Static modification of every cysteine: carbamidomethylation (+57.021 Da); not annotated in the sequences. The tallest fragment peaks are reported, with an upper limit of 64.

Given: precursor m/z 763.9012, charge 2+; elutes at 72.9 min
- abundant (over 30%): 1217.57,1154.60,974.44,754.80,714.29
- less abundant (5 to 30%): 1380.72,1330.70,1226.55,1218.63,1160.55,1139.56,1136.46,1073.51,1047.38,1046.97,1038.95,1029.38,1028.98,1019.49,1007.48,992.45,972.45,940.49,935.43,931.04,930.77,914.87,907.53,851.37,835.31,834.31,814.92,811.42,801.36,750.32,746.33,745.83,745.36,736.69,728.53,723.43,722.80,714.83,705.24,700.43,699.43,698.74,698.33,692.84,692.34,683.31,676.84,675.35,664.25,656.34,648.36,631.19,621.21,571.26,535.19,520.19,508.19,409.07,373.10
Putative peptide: VPIGSVYQYFPEK
Chance of being right: 0.90
Mods: none
Chemical formula: C74H107N15O20
Theoretical neutral mass: 1525.7817 Da
Intensity explained: 47%
Backbone bonds with an ion: 11 of 12
Precursor neutral mass: 1525.788 Da
Residues the ladder does not order: P11-E12
Peak identities:
373.10 → y3
520.19 → y4
535.19 → b6-H2O
683.31 → y5
698.33 → b7-H2O
714.29 → y12 2+
754.80 → p-H2O 2+
811.42 → y6
974.44 → y7
1007.48 → b9
1073.51 → y8
1136.46 → b10-H2O
1154.60 → b10
1160.55 → y9
1217.57 → y10
1218.63 → y10 iso1
1330.70 → y11
1380.72 → b12

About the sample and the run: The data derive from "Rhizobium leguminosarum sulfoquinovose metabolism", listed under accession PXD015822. The sample comes from Rhizobium cf. leguminosarum. The sample: material: whole cell lysate; treatment: sulfoquinovose. The enzyme used for digestion was trypsin. Acquisition details: instrument LTQ Orbitrap Elite, fragmentation CID. Expect fragment mass errors of up to 0.5 m/z.